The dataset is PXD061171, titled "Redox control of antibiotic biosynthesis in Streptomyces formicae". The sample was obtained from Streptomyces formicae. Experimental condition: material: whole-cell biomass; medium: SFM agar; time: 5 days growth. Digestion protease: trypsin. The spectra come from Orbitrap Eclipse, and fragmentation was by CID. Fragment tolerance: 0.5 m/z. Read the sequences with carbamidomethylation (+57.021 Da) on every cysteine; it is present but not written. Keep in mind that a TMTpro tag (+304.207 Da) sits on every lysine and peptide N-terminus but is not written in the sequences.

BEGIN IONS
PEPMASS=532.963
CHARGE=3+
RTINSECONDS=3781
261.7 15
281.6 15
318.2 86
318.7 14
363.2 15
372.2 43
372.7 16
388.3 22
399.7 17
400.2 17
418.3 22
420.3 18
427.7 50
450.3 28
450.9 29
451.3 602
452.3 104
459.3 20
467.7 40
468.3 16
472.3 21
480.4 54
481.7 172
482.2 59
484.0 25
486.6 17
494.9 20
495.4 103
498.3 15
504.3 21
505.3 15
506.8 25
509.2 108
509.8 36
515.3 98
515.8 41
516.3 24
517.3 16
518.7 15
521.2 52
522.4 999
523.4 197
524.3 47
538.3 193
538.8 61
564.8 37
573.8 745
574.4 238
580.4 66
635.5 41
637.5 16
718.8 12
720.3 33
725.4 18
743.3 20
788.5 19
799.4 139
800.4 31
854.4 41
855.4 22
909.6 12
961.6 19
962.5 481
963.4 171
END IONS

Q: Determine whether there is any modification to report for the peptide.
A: Nope.

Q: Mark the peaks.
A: y1 = 451.3; y2 = 522.4; y3 = 635.5; y3^2 = 318.2; b4 = 799.4; b5 = 962.5; b5^2 = 481.7; b6^2 = 538.3; b7^2 = 573.8; y1 13C = 452.3; y2 13C = 523.4; b4 13C = 800.4; b5 13C = 963.4

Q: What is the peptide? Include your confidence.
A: YTDDYIAK, secure